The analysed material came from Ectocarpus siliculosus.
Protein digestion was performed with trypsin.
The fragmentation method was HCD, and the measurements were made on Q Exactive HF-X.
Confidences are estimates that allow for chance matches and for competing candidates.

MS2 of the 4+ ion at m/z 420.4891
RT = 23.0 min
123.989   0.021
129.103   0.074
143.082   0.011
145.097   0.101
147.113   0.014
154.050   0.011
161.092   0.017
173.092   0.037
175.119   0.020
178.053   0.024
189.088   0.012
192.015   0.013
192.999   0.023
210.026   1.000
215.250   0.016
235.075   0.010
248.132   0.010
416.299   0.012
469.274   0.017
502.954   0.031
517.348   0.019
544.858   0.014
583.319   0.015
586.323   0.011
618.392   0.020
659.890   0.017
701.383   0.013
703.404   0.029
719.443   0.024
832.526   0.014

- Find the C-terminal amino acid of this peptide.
  That is arginine (R).

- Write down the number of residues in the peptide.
  15 residues in total.

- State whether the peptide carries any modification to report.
  Modifications to report: none.

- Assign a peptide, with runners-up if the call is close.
  1. TATSDDKKLTTTLKR (prob. 99%)

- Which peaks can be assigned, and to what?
  a2+ (145.097); b2+ (173.092); y1+ (175.119); y3+ (416.299); y12+++ (469.274); y13+++ (502.954); y4+ (517.348); y9++ (544.858); y5+ (618.392); y11++ (659.890); y12++ (703.404); y6+ (719.443); y7+ (832.526)

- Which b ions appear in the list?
  b2.

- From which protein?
  Nascent polypeptide-associated complex subunit beta (Esi_0063_0123, D7G5C4), residues 33 to 47.

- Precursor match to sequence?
  The error is +0.7 ppm, given a calculated m/z of 420.4888.

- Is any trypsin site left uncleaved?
  3, namely after K7, K8 and K14.